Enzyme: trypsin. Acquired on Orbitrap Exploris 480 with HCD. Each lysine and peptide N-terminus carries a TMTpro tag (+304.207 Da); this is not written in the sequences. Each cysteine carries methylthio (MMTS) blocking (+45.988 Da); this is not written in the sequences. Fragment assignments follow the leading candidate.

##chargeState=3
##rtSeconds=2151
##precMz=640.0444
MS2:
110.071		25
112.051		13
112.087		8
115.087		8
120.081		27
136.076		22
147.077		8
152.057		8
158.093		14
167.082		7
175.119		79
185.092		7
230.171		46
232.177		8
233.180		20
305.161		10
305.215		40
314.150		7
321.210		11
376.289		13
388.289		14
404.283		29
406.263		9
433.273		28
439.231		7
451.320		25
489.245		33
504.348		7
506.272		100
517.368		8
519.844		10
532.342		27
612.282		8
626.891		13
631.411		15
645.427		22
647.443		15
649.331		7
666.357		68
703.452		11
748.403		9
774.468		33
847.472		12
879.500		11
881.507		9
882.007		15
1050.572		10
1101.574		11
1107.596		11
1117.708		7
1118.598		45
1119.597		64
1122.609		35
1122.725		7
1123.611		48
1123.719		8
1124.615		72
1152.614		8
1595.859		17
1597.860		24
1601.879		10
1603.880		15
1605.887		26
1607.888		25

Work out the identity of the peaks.
* 175.119 = y1
* 666.357 = y5
* 305.215 = whole tag
* 136.076 = immonium Y
* 158.093 = y1-NH3
* 626.891 = b6(2+)
* 519.844 = b4(2+)
* 406.263 = b1
* 112.087 = immonium R-NH3
* 439.231 = y3
* 649.331 = y5-NH3

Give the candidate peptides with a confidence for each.
TSLKVDNLTYR, 99%

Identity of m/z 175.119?
At m/z 175.119 the ion is y1, which denotes the last residue (R), charge 1+.